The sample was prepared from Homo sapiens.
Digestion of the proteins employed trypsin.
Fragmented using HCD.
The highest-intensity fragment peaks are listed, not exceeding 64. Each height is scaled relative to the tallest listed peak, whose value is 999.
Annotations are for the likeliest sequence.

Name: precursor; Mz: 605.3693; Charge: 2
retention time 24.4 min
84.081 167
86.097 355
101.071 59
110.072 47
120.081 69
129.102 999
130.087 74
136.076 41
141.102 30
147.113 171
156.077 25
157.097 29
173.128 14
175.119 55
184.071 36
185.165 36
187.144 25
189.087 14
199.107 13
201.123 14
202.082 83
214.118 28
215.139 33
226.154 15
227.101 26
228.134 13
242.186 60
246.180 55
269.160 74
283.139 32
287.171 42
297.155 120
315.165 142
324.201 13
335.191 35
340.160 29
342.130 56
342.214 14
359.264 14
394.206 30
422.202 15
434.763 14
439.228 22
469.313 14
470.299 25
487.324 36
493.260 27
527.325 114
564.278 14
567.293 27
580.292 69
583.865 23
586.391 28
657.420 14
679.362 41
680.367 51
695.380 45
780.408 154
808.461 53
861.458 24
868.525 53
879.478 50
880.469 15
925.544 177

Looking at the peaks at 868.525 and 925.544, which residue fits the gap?
The step is 57.019; glycine (G) has residue mass 57.021 and matches it.

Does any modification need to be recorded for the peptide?
Yes. Modification list: carbamylation on the N-terminus.

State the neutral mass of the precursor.
Neutral mass: 1208.724 Da; formula: (m/z − 1.00728) × 2.

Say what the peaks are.
y1+: 147.113
y2+: 246.180
y3+: 359.264
y4+: 487.324
y5+: 586.391
y8+: 868.525
y8++: 434.763
y9+: 925.544
y10++: 527.325
b1+: 157.097
b3+: 342.214
y1-NH3+: 130.087
y4-H2O+: 469.313
y4-NH3+: 470.299
b3-H2O+: 324.201
a1+: 129.102
internal VQ: 228.134
internal PNA: 283.139
internal GPNA: 340.160
immonium K-NH3: 84.081
immonium L/I: 86.097
immonium Q: 101.071

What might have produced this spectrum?
(+43.01)-IKGPNAVQLVK - 0.99

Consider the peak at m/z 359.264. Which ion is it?
The identity of the m/z 359.264 peak is y3+: the last 3 residues (LVK), charge 1+.

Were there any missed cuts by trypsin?
Yes; the enzyme missed 1, after K2.

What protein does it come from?
E3 ubiquitin-protein ligase HUWE1 (HUWE1, Q7Z6Z7), residues 1916 to 1926.